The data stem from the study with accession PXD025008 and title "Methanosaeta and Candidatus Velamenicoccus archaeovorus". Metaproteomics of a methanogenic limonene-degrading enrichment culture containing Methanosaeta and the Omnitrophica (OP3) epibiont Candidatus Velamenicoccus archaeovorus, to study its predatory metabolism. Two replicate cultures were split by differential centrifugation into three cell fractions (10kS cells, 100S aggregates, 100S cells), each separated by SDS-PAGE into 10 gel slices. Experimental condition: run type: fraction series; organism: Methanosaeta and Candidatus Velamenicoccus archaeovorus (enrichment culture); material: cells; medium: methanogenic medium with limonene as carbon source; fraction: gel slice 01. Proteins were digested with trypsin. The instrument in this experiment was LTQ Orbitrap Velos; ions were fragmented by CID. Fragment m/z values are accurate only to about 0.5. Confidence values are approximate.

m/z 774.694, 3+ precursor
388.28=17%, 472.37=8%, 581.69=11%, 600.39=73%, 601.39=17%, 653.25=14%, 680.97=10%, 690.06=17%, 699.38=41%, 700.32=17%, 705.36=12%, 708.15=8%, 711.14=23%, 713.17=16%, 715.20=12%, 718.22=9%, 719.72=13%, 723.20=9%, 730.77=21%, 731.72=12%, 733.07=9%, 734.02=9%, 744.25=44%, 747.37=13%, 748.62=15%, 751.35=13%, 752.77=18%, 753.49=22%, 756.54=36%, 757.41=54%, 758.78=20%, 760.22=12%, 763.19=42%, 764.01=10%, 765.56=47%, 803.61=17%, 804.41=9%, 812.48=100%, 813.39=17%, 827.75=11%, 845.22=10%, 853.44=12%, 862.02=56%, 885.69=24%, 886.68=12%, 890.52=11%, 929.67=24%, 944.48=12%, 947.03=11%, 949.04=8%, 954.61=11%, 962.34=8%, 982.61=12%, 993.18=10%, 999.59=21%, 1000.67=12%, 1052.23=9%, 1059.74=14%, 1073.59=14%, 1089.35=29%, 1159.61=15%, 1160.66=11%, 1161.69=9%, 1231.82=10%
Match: SSTM[Oxidation]M[Oxidation]QFVESYNWVPSIGVK
Probability: 0.90
PTMs: oxidation on M4 and oxidation on M5; Elemental formula: C103H156N24O33S2; Calculated monoisotopic mass: 2321.0708 Da; Cleavages seen: 7 of 19; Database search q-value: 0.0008; Order not fixed by the main ion series: S1-F7, S10-Y11, P15-K20
Peak assignments: 600.39 is y_6, 699.38 is y_7, 885.69 is y_8, 999.59 is y_9, 690.06 is y_12^2, 845.22 is b_7, 944.48 is b_8, 1073.59 is b_9, 812.48 is b_13^2, 862.02 is b_14^2, 601.39 is y_6 isotope, 700.32 is y_7 isotope, 886.68 is y_8 isotope, 1000.67 is y_9 isotope